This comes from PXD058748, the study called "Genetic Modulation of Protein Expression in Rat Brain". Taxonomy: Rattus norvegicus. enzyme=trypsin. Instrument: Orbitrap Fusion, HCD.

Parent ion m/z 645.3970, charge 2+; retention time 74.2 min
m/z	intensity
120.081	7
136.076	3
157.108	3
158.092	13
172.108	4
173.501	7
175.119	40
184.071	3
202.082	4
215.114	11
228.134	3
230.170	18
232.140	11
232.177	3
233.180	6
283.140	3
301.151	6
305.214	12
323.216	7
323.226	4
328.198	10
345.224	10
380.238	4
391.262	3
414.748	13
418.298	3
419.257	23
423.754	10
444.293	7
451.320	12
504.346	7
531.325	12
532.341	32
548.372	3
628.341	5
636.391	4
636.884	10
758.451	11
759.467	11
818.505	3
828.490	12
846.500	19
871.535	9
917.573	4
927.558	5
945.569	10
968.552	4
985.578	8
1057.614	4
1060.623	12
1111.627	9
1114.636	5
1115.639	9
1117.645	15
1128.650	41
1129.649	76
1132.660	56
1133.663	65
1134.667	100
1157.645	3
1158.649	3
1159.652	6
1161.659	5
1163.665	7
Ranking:
* (tmtpro)-NLLNSVIGR	99%
Modifications: a TMTpro tag on the N-terminus
Chemical formula: C50[13C]7H101N15[15N]2O16
Calculated mass: 1288.7788 Da
Precursor mass error: +0.5 ppm
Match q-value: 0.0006
Protein: ATP-dependent RNA helicase DHX30 (Dhx30, Q5BJS0)
Residues: 55-63
Taxon: Rattus norvegicus
Order taken from the database: L3-N4
Fragment assignments:
120.081	7	unassigned
136.076	3	unassigned
157.108	3	y1-H2O
158.092	13	y1-NH3
172.108	4	unassigned
173.501	7	unassigned
175.119	40	y1
184.071	3	unassigned
202.082	4	unassigned
215.114	11	y2-NH3
228.134	3	unassigned
230.170	18	unassigned
232.140	11	y2
232.177	3	unassigned
233.180	6	unassigned
283.140	3	int. NSV-H2O
301.151	6	int. NSV
305.214	12	intact tag
323.216	7	unassigned
323.226	4	unassigned
328.198	10	y3-NH3
345.224	10	y3
380.238	4	unassigned
391.262	3	a1
414.748	13	unassigned
418.298	3	unassigned
419.257	23	b1
423.754	10	unassigned
444.293	7	y4
451.320	12	unassigned
504.346	7	a2
531.325	12	y5
532.341	32	b2
548.372	3	unassigned
628.341	5	y6-NH3
636.391	4	precursor-H2O²⁺
636.884	10	precursor-NH3²⁺
758.451	11	y7
759.467	11	b4
818.505	3	a5
828.490	12	b5-H2O
846.500	19	b5
871.535	9	y8
917.573	4	a6
927.558	5	b6-H2O
945.569	10	b6
968.552	4	unassigned
985.578	8	unassigned
1057.614	4	unassigned
1060.623	12	unassigned
1111.627	9	unassigned
1114.636	5	unassigned
1115.639	9	unassigned
1117.645	15	unassigned
1128.650	41	unassigned
1129.649	76	unassigned
1132.660	56	unassigned
1133.663	65	unassigned
1134.667	100	unassigned
1157.645	3	unassigned
1158.649	3	unassigned
1159.652	6	unassigned
1161.659	5	unassigned
1163.665	7	unassigned